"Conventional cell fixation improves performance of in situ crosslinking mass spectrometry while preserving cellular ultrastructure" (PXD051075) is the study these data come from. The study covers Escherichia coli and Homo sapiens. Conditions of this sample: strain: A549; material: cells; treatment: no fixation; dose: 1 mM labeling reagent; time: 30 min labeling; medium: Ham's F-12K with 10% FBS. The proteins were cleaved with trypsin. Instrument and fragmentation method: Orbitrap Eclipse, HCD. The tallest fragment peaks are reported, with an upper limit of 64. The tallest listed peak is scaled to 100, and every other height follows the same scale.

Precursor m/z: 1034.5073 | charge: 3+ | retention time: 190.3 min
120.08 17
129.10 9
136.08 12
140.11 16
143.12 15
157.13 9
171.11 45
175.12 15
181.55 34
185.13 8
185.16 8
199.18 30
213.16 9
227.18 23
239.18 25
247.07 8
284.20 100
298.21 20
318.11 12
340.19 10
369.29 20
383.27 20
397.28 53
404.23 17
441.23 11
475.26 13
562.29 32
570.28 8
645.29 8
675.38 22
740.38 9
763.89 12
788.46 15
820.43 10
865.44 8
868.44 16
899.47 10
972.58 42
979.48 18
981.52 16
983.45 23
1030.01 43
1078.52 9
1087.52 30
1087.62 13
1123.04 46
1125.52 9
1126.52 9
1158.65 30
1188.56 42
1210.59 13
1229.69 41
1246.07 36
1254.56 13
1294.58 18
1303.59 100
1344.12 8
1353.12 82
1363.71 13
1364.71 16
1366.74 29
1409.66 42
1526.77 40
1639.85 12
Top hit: VAILVDDMADTC(+57.02)GTIC(+57.02)HAADK(+56.03)LLSAGATR
P(correct): 90%
PTMs: carbamidomethylation on C12, carbamidomethylation on C16 and propionylation on K21; Calculated mass: 3100.4991 Da; Precursor error: +0.3 ppm; Matched intensity: 79%; Backbone bonds with an ion: 24 of 28; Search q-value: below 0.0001; Precursor neutral mass: 3100.500 Da; Residues whose order the peaks leave open: V1-A2, G13-T14, G26-T28
Peaks accounted for:
  143.12 a2
  157.13 int. AI-CO
  171.11 b2
  175.12 y1
  185.13 int. AI
  185.16 int. LV-CO
  199.18 int. IL-CO
  213.16 int. LV
  227.18 int. IL
  247.07 int. DM
  284.20 b3
  298.21 int. K(+56.03)L
  318.11 int. DMA
  369.29 a4
  397.28 b4
  404.23 y4
  475.26 y5
  562.29 y6
  675.38 y7
  763.89 y14^2+
  788.46 y8
  820.43 y15^2+
  899.47 y17^2+
  972.58 y9
  979.48 y18^2+
  1030.01 y19^2+
  1078.52 y20-H2O^2+
  1087.52 y20^2+
  1087.62 y10
  1123.04 y21^2+
  1158.65 y11
  1188.56 y22^2+
  1229.69 y12
  1246.07 y23^2+
  1294.58 y24-H2O^2+
  1303.59 y24^2+
  1344.12 y25-H2O^2+
  1353.12 y25^2+
  1366.74 y13
  1409.66 y26^2+
  1526.77 y14
  1639.85 y15